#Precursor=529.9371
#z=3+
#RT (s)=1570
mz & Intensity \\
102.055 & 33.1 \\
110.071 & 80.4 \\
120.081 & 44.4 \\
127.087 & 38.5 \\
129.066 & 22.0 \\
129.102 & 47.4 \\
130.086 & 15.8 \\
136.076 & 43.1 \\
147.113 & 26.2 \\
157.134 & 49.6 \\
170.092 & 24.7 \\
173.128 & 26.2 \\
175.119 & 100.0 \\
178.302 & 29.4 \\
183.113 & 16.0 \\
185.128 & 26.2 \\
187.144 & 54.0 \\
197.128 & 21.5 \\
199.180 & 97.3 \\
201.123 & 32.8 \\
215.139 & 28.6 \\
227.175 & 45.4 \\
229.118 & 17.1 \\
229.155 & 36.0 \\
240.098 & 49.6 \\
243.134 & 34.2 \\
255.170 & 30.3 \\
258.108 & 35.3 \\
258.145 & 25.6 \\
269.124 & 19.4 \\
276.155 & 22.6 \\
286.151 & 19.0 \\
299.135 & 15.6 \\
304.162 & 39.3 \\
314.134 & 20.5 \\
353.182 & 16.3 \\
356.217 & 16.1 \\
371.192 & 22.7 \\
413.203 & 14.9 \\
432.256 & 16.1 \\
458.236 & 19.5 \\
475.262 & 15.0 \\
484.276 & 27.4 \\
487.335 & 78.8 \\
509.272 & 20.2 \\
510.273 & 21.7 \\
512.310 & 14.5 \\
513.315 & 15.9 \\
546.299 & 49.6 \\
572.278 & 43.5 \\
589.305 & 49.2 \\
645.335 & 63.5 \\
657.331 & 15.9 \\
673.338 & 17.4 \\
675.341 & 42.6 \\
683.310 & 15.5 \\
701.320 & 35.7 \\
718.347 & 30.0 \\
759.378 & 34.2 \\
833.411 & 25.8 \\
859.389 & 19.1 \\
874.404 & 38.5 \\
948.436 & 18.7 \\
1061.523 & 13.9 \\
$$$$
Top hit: none found
Neutral mass: 1586.789 Da

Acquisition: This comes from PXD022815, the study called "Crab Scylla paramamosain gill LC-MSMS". Sample source (organism): Scylla paramamosain. The sample was digested using trypsin. Mass spectrometer Orbitrap Fusion Lumos, fragmentation HCD.